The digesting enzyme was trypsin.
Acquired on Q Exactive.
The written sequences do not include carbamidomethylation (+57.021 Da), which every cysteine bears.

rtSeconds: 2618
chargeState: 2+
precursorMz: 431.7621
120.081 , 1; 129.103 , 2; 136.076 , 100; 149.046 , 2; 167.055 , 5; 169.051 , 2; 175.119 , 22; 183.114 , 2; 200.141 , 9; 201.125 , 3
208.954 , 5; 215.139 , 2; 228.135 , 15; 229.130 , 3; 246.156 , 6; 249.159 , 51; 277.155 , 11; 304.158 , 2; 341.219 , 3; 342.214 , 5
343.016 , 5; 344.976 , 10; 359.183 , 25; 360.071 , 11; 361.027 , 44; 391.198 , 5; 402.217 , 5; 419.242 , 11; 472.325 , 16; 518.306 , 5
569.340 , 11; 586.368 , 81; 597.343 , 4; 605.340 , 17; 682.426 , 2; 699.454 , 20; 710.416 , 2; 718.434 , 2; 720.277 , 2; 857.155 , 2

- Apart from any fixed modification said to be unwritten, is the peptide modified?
  None to report.

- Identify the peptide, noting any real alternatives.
  YLNIIAR (99%)

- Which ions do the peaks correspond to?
  - 136.08: immonium Y
- 175.12: y1
- 200.14: internal LN-CO
- 228.14: internal LN
- 229.13: y2-NH3
- 246.16: y2
- 249.16: a2
- 277.16: b2
- 341.22: internal LNI
- 342.21: y3-NH3
- 391.20: b3
- 472.33: y4
- 569.34: y5-NH3
- 586.37: y5
- 682.43: y6-NH3
- 699.45: y6